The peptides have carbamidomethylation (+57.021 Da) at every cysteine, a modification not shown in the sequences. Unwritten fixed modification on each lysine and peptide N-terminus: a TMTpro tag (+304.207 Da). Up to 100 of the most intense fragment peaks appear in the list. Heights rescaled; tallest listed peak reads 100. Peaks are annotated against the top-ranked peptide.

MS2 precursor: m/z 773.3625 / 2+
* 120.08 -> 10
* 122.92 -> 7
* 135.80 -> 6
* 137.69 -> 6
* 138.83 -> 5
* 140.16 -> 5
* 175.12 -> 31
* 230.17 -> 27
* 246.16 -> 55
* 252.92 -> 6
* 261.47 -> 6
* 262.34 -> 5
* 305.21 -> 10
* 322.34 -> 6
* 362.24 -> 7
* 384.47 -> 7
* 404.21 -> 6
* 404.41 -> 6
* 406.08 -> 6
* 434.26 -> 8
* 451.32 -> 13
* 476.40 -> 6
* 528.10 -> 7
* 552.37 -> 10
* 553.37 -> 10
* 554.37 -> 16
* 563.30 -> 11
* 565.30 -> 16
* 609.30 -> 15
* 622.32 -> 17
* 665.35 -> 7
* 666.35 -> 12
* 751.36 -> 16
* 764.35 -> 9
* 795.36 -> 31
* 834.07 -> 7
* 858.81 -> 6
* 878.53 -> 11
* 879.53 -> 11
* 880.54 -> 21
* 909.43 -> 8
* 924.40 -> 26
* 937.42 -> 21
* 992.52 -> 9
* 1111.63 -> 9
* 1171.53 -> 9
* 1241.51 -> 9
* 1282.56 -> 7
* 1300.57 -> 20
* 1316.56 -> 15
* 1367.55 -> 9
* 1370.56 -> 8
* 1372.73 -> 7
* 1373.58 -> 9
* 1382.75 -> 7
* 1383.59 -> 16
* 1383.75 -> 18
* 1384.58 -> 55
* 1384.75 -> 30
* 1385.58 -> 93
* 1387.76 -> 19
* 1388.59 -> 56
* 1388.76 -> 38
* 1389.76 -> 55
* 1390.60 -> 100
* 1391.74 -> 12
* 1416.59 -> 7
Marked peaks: 175.12 y1 +R; 246.16 y2 +A; 609.30 y5 +FSE; 795.36 y7 +GE; 924.40 y8 +E; 362.24 b1 +G; 622.32 b3 +ME; 751.36 b4 +E; 937.42 b6 +GE; 1171.53 b8 +FS; 1300.57 b9 +E; 1282.56 b9-18; 909.43 a6; 764.35 precursor-18^2; 120.08 imm. F; 305.21 tag ion
Sequence: GMEEGEFSEAR (secure, 99%)
PTMs: only the fixed ones | Molecular formula: C58[13C]7H101N15[15N]2O24S | Mass error: +0.2 ppm | Bonds covered: 7 of 10 | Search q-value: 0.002 | Measured neutral mass: 1544.710 Da | Termini: one end was not made by the enzyme

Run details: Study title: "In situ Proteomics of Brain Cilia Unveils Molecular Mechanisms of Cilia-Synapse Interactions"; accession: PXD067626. Sample organism: Mus musculus. Sample conditions: extract: streptavidin-enriched biotinylated proteins; fraction: fraction 1. Digestion enzyme: trypsin. These are HCD spectra.